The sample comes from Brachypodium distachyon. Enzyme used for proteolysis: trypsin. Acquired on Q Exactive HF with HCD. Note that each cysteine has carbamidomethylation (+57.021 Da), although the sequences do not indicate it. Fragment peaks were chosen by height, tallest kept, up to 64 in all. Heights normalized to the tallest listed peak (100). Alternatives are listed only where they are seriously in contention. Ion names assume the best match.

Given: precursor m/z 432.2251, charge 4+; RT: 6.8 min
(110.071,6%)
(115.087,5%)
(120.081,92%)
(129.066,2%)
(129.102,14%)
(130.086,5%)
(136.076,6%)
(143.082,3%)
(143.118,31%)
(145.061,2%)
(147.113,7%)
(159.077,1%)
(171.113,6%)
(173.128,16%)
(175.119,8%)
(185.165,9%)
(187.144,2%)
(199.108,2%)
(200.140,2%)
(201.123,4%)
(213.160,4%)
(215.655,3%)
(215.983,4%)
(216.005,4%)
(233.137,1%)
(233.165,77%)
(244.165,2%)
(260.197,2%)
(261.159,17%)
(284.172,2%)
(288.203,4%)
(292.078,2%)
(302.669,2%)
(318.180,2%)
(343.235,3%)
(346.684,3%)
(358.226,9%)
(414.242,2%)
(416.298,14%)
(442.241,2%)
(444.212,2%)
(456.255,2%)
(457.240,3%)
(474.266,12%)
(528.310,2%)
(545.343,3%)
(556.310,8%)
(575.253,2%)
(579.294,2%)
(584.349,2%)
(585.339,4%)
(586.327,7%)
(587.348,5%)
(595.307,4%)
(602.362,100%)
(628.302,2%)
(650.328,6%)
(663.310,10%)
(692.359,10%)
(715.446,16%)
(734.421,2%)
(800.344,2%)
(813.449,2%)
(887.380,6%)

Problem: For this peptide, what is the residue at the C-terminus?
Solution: The residue is lysine (K).

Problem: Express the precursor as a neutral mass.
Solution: 1724.871 Da, calculated as (m/z − 1.00728) × 4.

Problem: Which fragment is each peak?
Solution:
mz,ion
147.113,y1 +K
284.172,y2 +H
442.241,y4 +AS
628.302,y6 +DA
887.380,y9 +SGD
200.140,b2 +KA
457.240,b5 +GAE
556.310,b6 +V
129.102,y1-H2O
130.086,y1-NH3
120.081,b3-H2O++
528.310,a6
110.071,imm H

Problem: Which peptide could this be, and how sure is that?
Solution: KAGAEVIGISGDDAASHK, probability 99%

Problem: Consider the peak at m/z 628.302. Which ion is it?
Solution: That peak, m/z 628.302, is y6: the last 6 residues (DAASHK), charge 1+.